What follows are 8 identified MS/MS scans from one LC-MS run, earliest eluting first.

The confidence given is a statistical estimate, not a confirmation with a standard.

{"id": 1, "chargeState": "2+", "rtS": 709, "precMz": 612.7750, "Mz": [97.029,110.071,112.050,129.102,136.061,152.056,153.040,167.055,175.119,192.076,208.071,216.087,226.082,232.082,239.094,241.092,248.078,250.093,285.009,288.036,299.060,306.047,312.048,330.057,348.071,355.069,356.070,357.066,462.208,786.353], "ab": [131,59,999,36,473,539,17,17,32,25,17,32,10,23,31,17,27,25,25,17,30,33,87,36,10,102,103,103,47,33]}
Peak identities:
| m/z | ion |
|---|---|
| 110.071 | imm H |
| 175.119 | y1 |
| 462.208 | y7(2+) |
| 786.353 | y6 |
Plausible peptides: {"SDVHMEDVHR": 0.90}
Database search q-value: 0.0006; Neutral mass: 1223.535 Da

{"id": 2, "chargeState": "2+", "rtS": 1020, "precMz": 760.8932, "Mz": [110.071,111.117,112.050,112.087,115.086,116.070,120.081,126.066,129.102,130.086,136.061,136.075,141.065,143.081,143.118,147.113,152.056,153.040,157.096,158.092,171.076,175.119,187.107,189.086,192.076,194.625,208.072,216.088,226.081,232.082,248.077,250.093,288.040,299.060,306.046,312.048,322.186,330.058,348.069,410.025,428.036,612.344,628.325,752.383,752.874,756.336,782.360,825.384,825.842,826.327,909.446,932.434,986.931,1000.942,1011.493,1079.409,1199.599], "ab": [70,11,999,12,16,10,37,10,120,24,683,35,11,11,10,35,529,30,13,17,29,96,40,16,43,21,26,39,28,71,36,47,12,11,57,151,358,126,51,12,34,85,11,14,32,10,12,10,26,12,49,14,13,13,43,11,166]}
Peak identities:
| m/z | ion |
|---|---|
| 112.087 | imm R-17 |
| 120.081 | imm F |
| 158.092 | y1-17 |
| 175.119 | y1 |
| 322.186 | y2 |
| 612.344 | b5 |
| 752.383 | precursor-17(2+) |
| 909.446 | y8 |
| 1199.599 | b11 |
Plausible peptides: {"LIRNDQTVGSDFR": 0.90}
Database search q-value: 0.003; Neutral mass: 1519.772 Da

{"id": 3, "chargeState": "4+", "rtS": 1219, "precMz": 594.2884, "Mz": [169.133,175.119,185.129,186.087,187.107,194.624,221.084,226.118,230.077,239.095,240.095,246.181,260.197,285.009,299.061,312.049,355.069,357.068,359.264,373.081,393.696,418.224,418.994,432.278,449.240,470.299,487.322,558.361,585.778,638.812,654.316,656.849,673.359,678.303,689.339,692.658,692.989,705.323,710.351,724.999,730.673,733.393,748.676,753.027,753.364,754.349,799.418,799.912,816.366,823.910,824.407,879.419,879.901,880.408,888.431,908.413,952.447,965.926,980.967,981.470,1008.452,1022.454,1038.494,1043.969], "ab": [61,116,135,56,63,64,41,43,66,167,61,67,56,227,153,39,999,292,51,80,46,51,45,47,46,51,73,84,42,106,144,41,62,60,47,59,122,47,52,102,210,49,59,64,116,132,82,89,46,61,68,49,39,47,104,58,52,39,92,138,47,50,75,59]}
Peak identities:
| m/z | ion |
|---|---|
| 185.129 | b2 |
| 260.197 | y2 |
| 432.278 | y4 |
| 449.240 | y11(3+) |
| 654.316 | y16(3+) |
| 673.359 | y11(2+) |
| 692.658 | y17(3+) |
| 692.989 | y17(3+)+i |
| 730.673 | y18(3+) |
| 754.349 | y19(3+) |
| 823.910 | y13(2+) |
| 824.407 | y13(2+)+i |
| 879.419 | y14-18(2+) |
| 888.431 | y14(2+) |
| 980.967 | y16(2+) |
| 981.470 | y16(2+)+i |
| 1022.454 | b17(2+) |
| 1038.494 | y17(2+) |
Plausible peptides: {"LANDGQEWDEREVERDTALK": 0.99}
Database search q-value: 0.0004; Neutral mass: 2373.124 Da

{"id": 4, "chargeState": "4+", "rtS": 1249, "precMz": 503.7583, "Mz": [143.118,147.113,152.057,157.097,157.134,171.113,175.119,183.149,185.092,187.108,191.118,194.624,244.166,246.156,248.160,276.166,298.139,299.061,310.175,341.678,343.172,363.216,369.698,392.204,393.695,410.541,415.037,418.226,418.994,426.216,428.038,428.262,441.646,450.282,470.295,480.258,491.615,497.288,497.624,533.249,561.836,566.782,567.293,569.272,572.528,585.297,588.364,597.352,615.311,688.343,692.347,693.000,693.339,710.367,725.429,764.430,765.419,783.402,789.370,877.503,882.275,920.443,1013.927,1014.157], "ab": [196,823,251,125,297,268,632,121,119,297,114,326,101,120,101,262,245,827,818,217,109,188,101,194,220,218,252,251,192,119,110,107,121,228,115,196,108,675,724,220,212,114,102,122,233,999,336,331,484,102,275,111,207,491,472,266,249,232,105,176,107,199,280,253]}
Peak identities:
| m/z | ion |
|---|---|
| 147.113 | y1 |
| 310.175 | y2 |
| 341.678 | b6(2+) |
| 343.172 | b3 |
| 392.204 | b7(2+) |
| 410.541 | y11(3+) |
| 566.782 | y10(2+) |
| 567.293 | b5-18 |
| 585.297 | b5 |
| 615.311 | y11(2+) |
| 783.402 | b7 |
Plausible peptides: {"ADRIEPTPDGTAHILDYK": 0.90}
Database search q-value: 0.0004; Neutral mass: 2011.004 Da

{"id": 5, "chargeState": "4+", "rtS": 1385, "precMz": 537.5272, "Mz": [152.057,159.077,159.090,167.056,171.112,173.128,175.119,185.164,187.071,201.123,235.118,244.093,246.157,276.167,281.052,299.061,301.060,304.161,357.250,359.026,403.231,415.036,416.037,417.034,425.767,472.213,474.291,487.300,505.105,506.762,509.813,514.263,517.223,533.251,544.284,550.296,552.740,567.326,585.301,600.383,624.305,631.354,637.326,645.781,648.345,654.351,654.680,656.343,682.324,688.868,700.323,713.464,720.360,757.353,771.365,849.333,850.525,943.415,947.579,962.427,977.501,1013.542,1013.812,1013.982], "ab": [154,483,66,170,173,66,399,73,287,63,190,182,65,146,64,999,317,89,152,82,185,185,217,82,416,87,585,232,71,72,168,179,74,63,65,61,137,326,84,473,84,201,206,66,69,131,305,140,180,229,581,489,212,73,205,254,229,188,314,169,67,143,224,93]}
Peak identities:
| m/z | ion |
|---|---|
| 159.077 | a2 |
| 175.119 | y1 |
| 187.071 | b2 |
| 235.118 | int(PH) |
| 244.093 | int(ADG) |
| 246.157 | y2 |
| 425.767 | y7(2+) |
| 472.213 | b4 |
| 474.291 | y8(2+) |
| 487.300 | y4 |
| 509.813 | y9(2+) |
| 514.263 | int(ERLD) |
| 567.326 | y10(2+) |
| 585.301 | b5 |
| 600.383 | y5 |
| 631.354 | y12(2+) |
| 654.351 | y18(3+) |
| 682.324 | b6-18 |
| 688.868 | y13(2+) |
| 700.323 | b6 |
| 713.464 | y6 |
| 771.365 | b7 |
| 850.525 | y7 |
| 943.415 | b9 |
| 947.579 | y8 |
Plausible peptides: {"DAERLDADGADAPHLIQLAR": 0.99}
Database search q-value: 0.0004; Neutral mass: 2146.080 Da

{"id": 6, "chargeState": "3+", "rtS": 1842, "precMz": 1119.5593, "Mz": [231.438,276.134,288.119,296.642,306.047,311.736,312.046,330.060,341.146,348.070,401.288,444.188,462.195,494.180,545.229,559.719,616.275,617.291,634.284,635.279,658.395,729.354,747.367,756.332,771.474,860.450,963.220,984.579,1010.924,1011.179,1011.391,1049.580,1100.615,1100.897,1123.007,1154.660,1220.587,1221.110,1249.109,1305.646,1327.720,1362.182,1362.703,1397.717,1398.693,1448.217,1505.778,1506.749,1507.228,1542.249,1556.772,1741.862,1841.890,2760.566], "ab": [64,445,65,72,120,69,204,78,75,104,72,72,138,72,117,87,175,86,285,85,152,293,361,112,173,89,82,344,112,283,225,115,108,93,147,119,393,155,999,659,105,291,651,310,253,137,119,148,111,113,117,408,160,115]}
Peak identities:
| m/z | ion |
|---|---|
| 276.134 | b3 |
| 288.119 | int(ADT) |
| 401.288 | y3 |
| 444.188 | b5-18 |
| 462.195 | b5 |
| 545.229 | b6-18 |
| 616.275 | b7-18 |
| 634.284 | b7 |
| 658.395 | y6 |
| 729.354 | b8-18 |
| 747.367 | b8 |
| 771.474 | y7 |
| 860.450 | b9 |
| 984.579 | y9 |
| 1220.587 | y23(2+) |
| 1249.109 | y24(2+) |
| 1305.646 | y25(2+) |
| 1327.720 | y12 |
| 1362.182 | y26(2+) |
| 1397.717 | y27(2+) |
| 1448.217 | y28(2+) |
| 1556.772 | y15 |
| 1741.862 | y17 |
Plausible peptides: {"FGAADTAIIGGQNYHVGQGGDEVDNVLGEALLR": 0.90}
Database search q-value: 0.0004; Neutral mass: 3355.656 Da

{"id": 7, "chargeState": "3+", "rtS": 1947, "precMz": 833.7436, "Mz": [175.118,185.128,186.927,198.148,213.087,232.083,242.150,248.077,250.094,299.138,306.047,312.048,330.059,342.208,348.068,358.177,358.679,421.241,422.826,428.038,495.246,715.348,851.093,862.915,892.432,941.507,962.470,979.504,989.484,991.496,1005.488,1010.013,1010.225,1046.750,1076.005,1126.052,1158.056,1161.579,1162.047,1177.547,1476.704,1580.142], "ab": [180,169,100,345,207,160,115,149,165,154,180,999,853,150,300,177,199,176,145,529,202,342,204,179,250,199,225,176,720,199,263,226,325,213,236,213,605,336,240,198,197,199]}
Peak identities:
| m/z | ion |
|---|---|
| 175.118 | y1 |
| 185.128 | b2 |
| 242.150 | b3 |
| 495.246 | y9(2+) |
| 892.432 | y8 |
| 989.484 | y9 |
| 1076.005 | b20-18(2+) |
| 1126.052 | y21-64(2+) |
| 1158.056 | y21(2+) |
| 1161.579 | y11 |
Plausible peptides: {"IAGGFM(+15.99)DFDRVIATPDMMALVGR": 0.90}
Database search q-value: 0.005; Neutral mass: 2498.209 Da

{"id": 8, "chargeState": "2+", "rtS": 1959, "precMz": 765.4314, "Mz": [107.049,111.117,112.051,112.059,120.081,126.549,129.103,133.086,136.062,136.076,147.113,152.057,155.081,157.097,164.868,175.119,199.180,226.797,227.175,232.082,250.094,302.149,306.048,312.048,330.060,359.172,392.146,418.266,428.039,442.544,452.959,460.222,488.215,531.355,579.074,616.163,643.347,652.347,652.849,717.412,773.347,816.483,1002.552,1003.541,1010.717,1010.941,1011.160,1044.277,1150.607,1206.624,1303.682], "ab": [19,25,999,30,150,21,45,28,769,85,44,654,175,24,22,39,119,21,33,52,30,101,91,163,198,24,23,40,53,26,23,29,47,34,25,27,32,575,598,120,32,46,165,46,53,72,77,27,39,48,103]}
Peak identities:
| m/z | ion |
|---|---|
| 120.081 | imm F |
| 129.103 | y1-18 |
| 147.113 | y1 |
| 199.180 | a2 |
| 227.175 | b2 |
| 302.149 | int(PGF) |
| 359.172 | int(PGFG) |
| 418.266 | y4 |
| 488.215 | int(PGFGE) |
| 531.355 | y5 |
| 643.347 | y13-18(2+) |
| 652.347 | y13(2+) |
| 652.849 | y13(2+)+i |
| 717.412 | y7 |
| 816.483 | y8 |
| 1002.552 | y10 |
| 1206.624 | y12 |
| 1303.682 | y13 |
Plausible peptides: {"LLPGFGEVADLTGLK": 0.99}
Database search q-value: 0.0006; Neutral mass: 1528.848 Da

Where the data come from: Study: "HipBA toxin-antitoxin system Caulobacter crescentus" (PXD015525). Sample: Caulobacter vibrioides NA1000. Cells lysed by pressure disruption, TCA/acetone protein precipitation, Lys-C/trypsin digestion, SCX fractionation, Fe-IMAC phosphopeptide enrichment; nano-LC C18 reversed phase, Q Exactive data-dependent MS/MS, positive mode. Conditions of this sample: strain: NA1000; material: cells; genotype: wild type; time: exponential phase; medium: PYE; extract: SCX fraction, IMAC phosphopeptide enrichment. Enzyme used for proteolysis: trypsin. Acquisition: HCD on Q Exactive.